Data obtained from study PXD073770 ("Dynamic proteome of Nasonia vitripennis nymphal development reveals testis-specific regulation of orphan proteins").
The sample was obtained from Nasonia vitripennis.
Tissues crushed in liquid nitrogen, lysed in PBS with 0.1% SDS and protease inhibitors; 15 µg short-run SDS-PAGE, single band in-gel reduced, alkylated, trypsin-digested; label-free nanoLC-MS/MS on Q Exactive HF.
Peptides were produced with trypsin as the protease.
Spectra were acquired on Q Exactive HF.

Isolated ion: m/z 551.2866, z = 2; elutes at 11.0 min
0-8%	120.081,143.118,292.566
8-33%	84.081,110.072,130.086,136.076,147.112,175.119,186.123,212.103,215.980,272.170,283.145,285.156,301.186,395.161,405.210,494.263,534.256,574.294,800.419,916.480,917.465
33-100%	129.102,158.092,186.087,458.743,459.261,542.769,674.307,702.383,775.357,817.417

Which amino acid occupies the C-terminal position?
Arginine, R.

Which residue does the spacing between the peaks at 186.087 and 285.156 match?
It works out to 99.069, which fits valine (V) (residue mass 99.068).

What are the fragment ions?
- y1, 175.119
- y4, 459.261
- y5, 574.294
- y6, 702.383
- y7, 817.417
- y8, 916.480
- y8++, 458.743
- y9++, 494.263
- b2, 186.087
- b3, 285.156
- a2, 158.092
- parent-NH3++, 542.769
- immonium K-NH3, 84.081

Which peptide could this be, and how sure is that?
NAVDKDNGIR
How sure: firm